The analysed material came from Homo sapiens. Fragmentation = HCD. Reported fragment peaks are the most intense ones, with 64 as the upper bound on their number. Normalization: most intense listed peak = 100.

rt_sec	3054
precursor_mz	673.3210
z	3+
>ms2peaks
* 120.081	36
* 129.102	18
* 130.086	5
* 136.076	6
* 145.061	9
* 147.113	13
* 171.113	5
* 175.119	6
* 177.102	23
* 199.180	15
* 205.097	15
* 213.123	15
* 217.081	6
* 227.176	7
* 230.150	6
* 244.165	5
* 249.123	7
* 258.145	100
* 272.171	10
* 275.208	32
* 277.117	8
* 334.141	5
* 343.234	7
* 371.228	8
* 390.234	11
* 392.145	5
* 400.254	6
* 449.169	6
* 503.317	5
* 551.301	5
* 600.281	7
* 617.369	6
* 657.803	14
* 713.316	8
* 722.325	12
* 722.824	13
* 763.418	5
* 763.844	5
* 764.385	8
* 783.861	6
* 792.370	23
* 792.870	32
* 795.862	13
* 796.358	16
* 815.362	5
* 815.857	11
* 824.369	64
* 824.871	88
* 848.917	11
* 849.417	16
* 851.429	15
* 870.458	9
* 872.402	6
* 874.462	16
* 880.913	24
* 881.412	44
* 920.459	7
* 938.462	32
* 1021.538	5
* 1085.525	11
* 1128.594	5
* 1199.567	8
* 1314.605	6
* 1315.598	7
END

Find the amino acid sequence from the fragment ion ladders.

Charge 3+ and m/z 673.3210 put the neutral mass of the precursor at 2016.941 Da.

Here is the y series, read from the C-terminus and starting from water plus a proton (19.018):
y1 147.113: +128.095 = K
y2 275.208: +128.095 = K
y3 390.234: +115.026 = D
y4 503.317: +113.083 = L/I
y5 617.369: +114.052 = N
y7 851.429: +234.060 = a gap that fits M(+15.99) + S (order open)
y8 938.462: +87.033 = S
y9 1085.525: +147.063 = F
y10 1199.567: +114.042 = N
y11 1314.605: +115.038 = D
End of the y ladder to MH+: 703.34 = unidentified residues

b-ion ladder, read starting at the N-terminus, from a single proton (1.007):
b2 145.061: +144.054 = a gap that fits G + S (order open)
b3 258.145: +113.084 = L/I
b4 371.228: +113.083 = L/I

Joining the ladders at b 371.228 and y 1314.605: 333.12 = a gap that fits M(+15.99) + W (order open)

These singly charged ions give only part of the sequence: {144.054}LL{333.12}DNFS{234.060}NLDKK. Read L as L or I.

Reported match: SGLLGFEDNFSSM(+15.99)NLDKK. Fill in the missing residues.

144.054: SG, 144.053 by calculation
333.12: GFE, 333.132 by calculation
234.060: SM(+15.99), 234.067 by calculation
The whole peptide comes to 2016.946 Da, against 2016.941 measured.

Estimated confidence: 99%
Ions assigned:
258.145  b(3)
824.871  y(14)²⁺ 13C
824.369  y(14)²⁺
881.412  y(15)²⁺ 13C
120.081  Imm-F
938.462  y(8)
275.208  y(2)
792.870  y(14)-CH4SO²⁺ 13C
880.913  y(15)²⁺
792.370  y(14)-CH4SO²⁺
177.102  internal-GF-CO
129.102  y(1)-H2O
874.462  y(8)-CH4SO
796.358  y(13)²⁺ 13C
849.417  y(15)-CH4SO²⁺ 13C
205.097  internal-GF
199.180  internal-LL-CO
851.429  y(7)
657.803  y(11)²⁺
722.824  y(12)²⁺ 13C
795.862  y(13)²⁺
147.113  y(1)
722.325  y(12)²⁺
1085.525  y(9)
848.917  y(15)-CH4SO²⁺
390.234  y(3)
815.857  y(14)-NH3²⁺
145.061  b(2)
1199.567  y(10)
277.117  internal-FE
371.228  b(4)
713.316  y(12)-H2O²⁺
227.176  internal-LL
249.123  internal-FE-CO
343.234  a(4)
1315.598  y(11) 13C
920.459  y(8)-H2O
617.369  y(5)
230.150  a(3)
1314.605  y(11)
872.402  y(15)-NH3²⁺
449.169  internal-GFED
815.362  y(14)-H2O²⁺
392.145  internal-FED
130.086  y(1)-NH3
503.317  y(4)
334.141  internal-GFE
171.113  internal-GL